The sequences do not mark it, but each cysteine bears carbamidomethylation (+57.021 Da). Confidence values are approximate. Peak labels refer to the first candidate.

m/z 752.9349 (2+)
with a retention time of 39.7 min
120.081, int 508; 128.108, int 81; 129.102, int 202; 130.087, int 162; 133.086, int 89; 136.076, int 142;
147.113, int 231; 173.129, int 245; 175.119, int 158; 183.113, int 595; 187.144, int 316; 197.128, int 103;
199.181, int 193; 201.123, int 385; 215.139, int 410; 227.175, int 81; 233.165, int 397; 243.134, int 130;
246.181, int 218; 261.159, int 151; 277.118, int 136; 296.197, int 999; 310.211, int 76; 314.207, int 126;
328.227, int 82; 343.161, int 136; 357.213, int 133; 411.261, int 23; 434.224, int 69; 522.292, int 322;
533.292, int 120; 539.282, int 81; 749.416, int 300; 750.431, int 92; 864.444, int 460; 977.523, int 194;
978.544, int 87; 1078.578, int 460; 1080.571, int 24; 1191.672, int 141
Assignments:
147.113  y1
246.181  y2
522.292  y4
749.416  y7
864.444  y8
977.523  y9
1078.578  y10
1191.672  y11
201.123  b2
314.207  b3
129.102  y1-H2O
130.087  y1-NH3
357.213  y3-H2O
183.113  b2-H2O
296.197  b3-H2O
173.129  a2
187.144  internal TL-CO
197.128  internal TL-H2O
199.181  internal LL-CO
215.139  internal TL
227.175  internal LL
233.165  internal IF-CO
261.159  internal IF
277.118  internal FE
343.161  internal IDGG
120.081  imm(F)
Top hit: VTLLTIDGGIFEVK, 99%
Formula: C70H117N15O21 | Monoisotopic mass: 1503.8548 Da | Intensity explained: 86% | Bond coverage: 9 of 13 | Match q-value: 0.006 | Protein: Heat shock 70 kDa protein (LMXM_28_2770, E9B099) | Organism: Leishmania mexicana | Measured neutral mass: 1503.855 Da | Peptide ends: one end was not made by the enzyme

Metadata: Material from Leishmania mexicana MHOM/GT/2001/U1103 was analysed. Protein cleavage by trypsin. The experiment used Q Exactive as its mass spectrometer.